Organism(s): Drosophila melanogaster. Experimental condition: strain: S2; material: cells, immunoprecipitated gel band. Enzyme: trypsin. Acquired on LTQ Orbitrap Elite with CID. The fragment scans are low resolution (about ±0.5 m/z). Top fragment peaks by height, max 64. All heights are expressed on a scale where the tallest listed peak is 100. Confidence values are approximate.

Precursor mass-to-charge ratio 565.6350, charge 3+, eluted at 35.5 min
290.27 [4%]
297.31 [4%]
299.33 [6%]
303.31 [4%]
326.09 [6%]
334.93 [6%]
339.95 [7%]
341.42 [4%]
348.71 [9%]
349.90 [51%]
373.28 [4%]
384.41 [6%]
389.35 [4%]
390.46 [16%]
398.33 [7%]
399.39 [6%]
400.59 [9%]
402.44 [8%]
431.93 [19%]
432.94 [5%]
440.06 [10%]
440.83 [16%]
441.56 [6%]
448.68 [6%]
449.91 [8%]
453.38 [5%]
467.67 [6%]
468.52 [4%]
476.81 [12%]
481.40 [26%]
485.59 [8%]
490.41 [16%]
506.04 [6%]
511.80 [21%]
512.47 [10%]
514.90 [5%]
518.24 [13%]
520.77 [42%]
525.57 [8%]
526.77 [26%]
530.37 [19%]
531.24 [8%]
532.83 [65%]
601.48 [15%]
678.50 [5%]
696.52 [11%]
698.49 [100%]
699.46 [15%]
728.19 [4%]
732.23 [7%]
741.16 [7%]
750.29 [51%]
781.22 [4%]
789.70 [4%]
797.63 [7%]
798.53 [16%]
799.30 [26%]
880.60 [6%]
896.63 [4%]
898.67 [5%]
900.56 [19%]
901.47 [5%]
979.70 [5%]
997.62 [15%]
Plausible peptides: {"VPGAFHSVTTPAQVQR": "99%"}
Formula: C75H119N23O22
Matched intensity: 58%
Bonds covered: 11 of 15
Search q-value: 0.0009
Peaks accounted for: a4 = 297.31 | y2 = 303.31 | b7^2+ = 348.71 | y6^2+ = 349.90 | b8^2+ = 398.33 | y7^2+ = 400.59 | y3 = 402.44 | b9-18^2+ = 440.06 | y13^3+ = 481.40 | b10-18^2+ = 490.41 | y4-18 = 512.47 | y4 = 530.37 | y4 isotope = 531.24 | y15^3+ = 532.83 | y5 = 601.48 | b7-18 = 678.50 | b7 = 696.52 | y6 = 698.49 | y6 isotope = 699.46 | y14^2+ = 750.29 | y15^2+ = 798.53 | b9 = 896.63 | y8 = 900.56 | y8 isotope = 901.47 | b10 = 997.62